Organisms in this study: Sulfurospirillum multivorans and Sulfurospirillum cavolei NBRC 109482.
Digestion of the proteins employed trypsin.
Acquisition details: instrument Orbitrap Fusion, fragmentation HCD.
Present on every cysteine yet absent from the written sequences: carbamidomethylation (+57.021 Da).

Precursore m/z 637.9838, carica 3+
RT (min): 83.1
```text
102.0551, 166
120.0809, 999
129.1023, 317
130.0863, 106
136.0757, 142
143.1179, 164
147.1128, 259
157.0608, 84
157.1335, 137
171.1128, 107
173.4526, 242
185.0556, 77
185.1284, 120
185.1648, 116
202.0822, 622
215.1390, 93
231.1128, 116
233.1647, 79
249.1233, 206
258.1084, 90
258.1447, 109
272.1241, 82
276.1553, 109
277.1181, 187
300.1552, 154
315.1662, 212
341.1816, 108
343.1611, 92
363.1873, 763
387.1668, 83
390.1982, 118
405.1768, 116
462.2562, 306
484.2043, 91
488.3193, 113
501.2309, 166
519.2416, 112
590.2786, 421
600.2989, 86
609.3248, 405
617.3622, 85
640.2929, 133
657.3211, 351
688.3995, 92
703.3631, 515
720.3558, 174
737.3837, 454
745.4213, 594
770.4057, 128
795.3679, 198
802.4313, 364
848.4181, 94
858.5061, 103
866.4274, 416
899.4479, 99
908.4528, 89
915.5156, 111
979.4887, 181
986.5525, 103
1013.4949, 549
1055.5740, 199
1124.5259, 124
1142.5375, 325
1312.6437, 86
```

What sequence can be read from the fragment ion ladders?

The precursor, m/z 637.9838 with charge state 3+, has neutral mass 1910.930 Da.

y ions, from the C-terminus, starting at water plus a proton (19.018):
y1 147.1128: +128.0950 = K
y2 276.1553: +129.0425 = E
y3 363.1873: +87.0320 = S
y4 462.2562: +99.0689 = V
y5 609.3248: +147.0686 = F
y6 737.3837: +128.0589 = Q
y7 866.4274: +129.0437 = E
y8 1013.4949: +147.0675 = F
y9 1142.5375: +129.0426 = E
y11 1312.6437: +170.1062 = a gap, perhaps A + V, or G + L/I
The whole peptide (MH+) lies 599.29 above the last y ion, matching residues not identified by this step

Take a proton (1.007) as the start and read the b series from the N-terminus:
b2 202.0822: +201.0749 = a gap, perhaps N + S
b3 315.1662: +113.0840 = L/I
b? 501.2309: +186.0647 = a gap, perhaps W, or A + D, or E + G
b? 600.2989: +99.0680 = V
b? 657.3211: +57.0222 = G
b? 770.4057: +113.0846 = L/I
b? 899.4479: +129.0422 = E

Result: [201.0749]L[186.0647]VGLEFEQFVSEK, incomplete where a mass is shown. L is written for L/I.

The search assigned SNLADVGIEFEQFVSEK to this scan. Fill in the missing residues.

SN accounts for the 201.0749 gap (calc. 201.075).
AD accounts for the 186.0647 gap (calc. 186.064).
Peptide mass: 1910.926 Da (calculated).

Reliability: confident
Peak identities: immonium E = 102.0551, immonium F = 120.0809, y1-18 = 129.1023, y1-17 = 130.0863, int GI-28 = 143.1179, y1 = 147.1128, int LA-28 = 157.1335, int GI = 171.1128, b2-17 = 185.0556, int LA = 185.1284, b2 = 202.0822, int EF-28 = 249.1233, int EQ = 258.1084, y2-18 = 258.1447, int DVG = 272.1241, y2 = 276.1553, int EF = 277.1181, int LAD = 300.1552, b3 = 315.1662, int ADVG = 343.1611, y3 = 363.1873, int FEQ-18 = 387.1668, int FEQ = 405.1768, y4 = 462.2562, b5-17 = 484.2043, b5 = 501.2309, int IEFE = 519.2416, b6 = 600.2989, y5 = 609.3248, b7-17 = 640.2929, b7 = 657.3211, y6-17 = 720.3558, y6 = 737.3837, b8 = 770.4057, y7-18 = 848.4181, y7 = 866.4274, b9 = 899.4479, y8 = 1013.4949, y9-18 = 1124.5259, y9 = 1142.5375, y11 = 1312.6437